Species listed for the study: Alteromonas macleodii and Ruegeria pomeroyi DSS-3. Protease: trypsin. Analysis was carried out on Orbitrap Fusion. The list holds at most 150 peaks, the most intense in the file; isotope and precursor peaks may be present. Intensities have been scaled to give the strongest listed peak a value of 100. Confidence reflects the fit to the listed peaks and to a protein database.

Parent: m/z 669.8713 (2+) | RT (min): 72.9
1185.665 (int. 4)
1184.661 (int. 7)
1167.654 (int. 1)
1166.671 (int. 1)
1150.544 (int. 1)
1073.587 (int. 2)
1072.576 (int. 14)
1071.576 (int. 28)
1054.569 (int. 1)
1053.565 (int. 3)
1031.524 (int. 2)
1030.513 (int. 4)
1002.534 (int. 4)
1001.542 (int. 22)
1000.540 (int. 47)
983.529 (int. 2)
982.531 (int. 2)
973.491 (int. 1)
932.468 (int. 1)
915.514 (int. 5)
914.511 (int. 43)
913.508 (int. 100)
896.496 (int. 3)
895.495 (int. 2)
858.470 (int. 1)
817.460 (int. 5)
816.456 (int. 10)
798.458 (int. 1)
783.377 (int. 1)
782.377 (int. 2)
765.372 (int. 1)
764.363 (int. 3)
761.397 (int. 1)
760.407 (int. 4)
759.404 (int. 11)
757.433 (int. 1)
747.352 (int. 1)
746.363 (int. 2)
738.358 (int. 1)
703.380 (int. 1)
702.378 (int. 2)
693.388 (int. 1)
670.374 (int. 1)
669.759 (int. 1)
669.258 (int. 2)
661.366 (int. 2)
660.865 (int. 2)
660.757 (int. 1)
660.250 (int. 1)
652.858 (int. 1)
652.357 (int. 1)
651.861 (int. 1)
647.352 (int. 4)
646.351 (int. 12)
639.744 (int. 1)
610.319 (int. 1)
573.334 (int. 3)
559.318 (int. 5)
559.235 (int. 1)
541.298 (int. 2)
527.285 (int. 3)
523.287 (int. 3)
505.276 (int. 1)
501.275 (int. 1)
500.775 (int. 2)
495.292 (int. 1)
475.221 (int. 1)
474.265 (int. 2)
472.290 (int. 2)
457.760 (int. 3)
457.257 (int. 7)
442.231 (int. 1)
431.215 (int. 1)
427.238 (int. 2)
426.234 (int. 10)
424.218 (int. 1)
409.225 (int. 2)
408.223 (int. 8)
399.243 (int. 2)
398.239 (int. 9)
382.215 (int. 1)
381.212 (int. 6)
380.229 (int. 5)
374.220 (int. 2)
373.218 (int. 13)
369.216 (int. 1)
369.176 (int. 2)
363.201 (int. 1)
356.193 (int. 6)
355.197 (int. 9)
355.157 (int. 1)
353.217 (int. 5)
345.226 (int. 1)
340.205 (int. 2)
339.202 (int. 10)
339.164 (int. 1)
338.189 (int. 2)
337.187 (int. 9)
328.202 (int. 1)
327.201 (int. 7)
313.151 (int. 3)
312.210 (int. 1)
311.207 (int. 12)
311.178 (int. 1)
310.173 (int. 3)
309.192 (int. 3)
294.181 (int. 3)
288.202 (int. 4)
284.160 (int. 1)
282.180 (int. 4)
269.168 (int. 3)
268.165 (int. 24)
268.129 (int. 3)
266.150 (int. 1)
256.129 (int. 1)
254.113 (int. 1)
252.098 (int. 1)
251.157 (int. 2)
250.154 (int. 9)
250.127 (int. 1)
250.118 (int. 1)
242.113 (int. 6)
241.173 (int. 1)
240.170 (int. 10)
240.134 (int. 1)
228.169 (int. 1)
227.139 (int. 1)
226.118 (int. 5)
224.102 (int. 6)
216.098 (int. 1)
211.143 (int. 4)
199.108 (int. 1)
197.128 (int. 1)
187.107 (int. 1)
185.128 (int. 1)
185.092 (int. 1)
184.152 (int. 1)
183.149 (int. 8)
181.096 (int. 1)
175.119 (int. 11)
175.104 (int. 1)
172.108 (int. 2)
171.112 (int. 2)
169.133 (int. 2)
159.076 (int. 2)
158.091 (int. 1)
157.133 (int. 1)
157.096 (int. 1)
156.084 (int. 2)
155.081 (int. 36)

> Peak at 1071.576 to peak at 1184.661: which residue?
Observed difference: 113.085. Matching residue: leucine or isoleucine (L/I). Residue mass: 113.084.

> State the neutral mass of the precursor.
1337.728 Da, i.e. (m/z − 1.00728) × 2.

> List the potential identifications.
1. GPLASPGLSSVPTR: secure, 99%

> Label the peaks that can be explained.
| m/z | ion |
|---|---|
| 913.508 | y9 |
| 1000.540 | y10 |
| 914.511 | y9 isotope |
| 155.081 | b2 |
| 1071.576 | y11 |
| 268.165 | b3 |
| 1001.542 | y10 isotope |
| 1072.576 | y11 isotope |
| 373.218 | y3 |
| 646.351 | y6 |
| 311.207 | a4 |
| 175.119 | y1 |
| 816.456 | y8 |
| 426.234 | b5 |
| 240.170 | a3 |
| 339.202 | b4 |
| 398.239 | a5 |
| 250.154 | b3-H2O |
| 355.197 | internal SPGL |
| 183.149 | internal PL-CO |
| 408.223 | b5-H2O |
| 1184.661 | y12 |
| 457.257 | y9++ |
| 242.113 | internal SPG |
| 224.102 | internal SPG-H2O |
| 356.193 | y3-NH3 |
| 915.514 | y9 2nd isotope |
| 559.318 | y5 |
| 817.460 | y8 isotope |
| 1185.665 | y12 isotope |
| 211.143 | internal PL |
| 282.180 | internal PLA |
| 647.352 | y6 isotope |
| 1053.565 | y11-H2O |
| 523.287 | b6 |
| 269.168 | b3 isotope |
| 457.760 | y9++ isotope |
| 527.285 | y11-H2O++ |
| 472.290 | y4 |
| 895.495 | y9-H2O |
| 661.366 | precursor-H2O++ isotope |
| 156.084 | b2 isotope |
| 1073.587 | y11 2nd isotope |
| 169.133 | internal VP-CO |
| 374.220 | y3 isotope |
| 427.238 | b5 isotope |
| 159.076 | internal AS |
| 982.531 | y10-H2O |
| 500.775 | y10++ |
| 660.865 | precursor-H2O++ |
| 983.529 | y10-H2O isotope |
| 340.205 | b4 isotope |
| 409.225 | b5-H2O isotope |
| 541.298 | internal PGLSSV |
| 399.243 | a5 isotope |
| 171.112 | internal GL |
| 251.157 | b3-H2O isotope |
| 197.128 | internal VP |
| 181.096 | internal PT-H2O |
| 312.210 | a4 isotope |
| 158.091 | y1-NH3 |
| 157.096 | internal SP-CO |
| 199.108 | internal PT |
| 501.275 | y10++ isotope |
| 241.173 | a3 isotope |
| 442.231 | internal PGLSS |
| 1054.569 | y11-H2O isotope |
| 284.160 | internal SVP |
| 185.092 | internal SP |
| 184.152 | internal PL-CO isotope |
| 187.107 | internal SV |
| 505.276 | b6-H2O |
| 693.388 | b8 |
| 185.128 | internal LA |
| 266.150 | internal SVP-H2O |
| 495.292 | a6 |
| 157.133 | internal LA-CO |
Likely interfering peptide: GPTGVSGSVSNKTEGLEDLR, charge 3, m/z 668.34; its peaks: b3 256.129, y2 288.202, b4 313.151, y6 702.378, y8 932.468